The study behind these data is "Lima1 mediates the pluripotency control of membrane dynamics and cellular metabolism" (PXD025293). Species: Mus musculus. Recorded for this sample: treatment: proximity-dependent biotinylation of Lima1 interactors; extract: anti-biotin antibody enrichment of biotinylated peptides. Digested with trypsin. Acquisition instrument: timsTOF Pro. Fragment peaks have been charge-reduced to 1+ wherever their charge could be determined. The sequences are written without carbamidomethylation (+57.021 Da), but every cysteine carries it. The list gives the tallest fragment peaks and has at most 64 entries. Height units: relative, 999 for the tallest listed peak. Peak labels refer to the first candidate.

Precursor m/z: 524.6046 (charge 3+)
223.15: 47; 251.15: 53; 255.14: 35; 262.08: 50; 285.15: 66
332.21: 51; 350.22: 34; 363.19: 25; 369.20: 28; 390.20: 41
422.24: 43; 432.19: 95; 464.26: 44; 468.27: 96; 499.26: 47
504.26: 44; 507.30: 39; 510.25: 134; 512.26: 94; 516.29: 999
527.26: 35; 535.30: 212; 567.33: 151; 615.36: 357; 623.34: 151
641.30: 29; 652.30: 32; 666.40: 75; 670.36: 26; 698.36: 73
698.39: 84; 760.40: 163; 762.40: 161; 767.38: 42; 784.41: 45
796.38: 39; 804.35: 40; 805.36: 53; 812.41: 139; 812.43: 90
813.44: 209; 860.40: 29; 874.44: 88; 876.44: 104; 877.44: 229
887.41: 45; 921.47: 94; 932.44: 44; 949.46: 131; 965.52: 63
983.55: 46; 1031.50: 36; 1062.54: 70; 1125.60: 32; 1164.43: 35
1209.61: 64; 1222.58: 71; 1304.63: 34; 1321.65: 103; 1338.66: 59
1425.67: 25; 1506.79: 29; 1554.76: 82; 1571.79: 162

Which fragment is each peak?
223.15: a2
251.15: b2
285.15: int(VNA)
332.21: b3-H2O
350.22: b3
363.19: y3
390.20: int(LFE)
464.26: b4
507.30: a5
510.25: y4
512.26: int(NHLF)
527.26: int(HLFE)
535.30: b5
623.34: y5
698.36: b6
760.40: y6
784.41: a7
812.41: b7
874.44: y7
921.47: a8
932.44: b8-NH3
949.46: b8
1062.54: b9
1209.61: b10
1222.58: y10
1304.63: y11-NH3
1321.65: y11
1338.66: b11
1571.79: precursor

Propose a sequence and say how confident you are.
HLVNAYNHLFESK
Confidence: 0.99

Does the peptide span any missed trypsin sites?
Zero.

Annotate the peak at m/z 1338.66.
The ion b11 accounts for m/z 1338.66: the first 11 residues (HLVNAYNHLFE), charge 1+.

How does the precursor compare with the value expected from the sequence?
With a calculated m/z of 524.6037, the error comes to +1.7 ppm.

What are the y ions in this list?
y3, y4, y5, y6, y7, y10 and y11.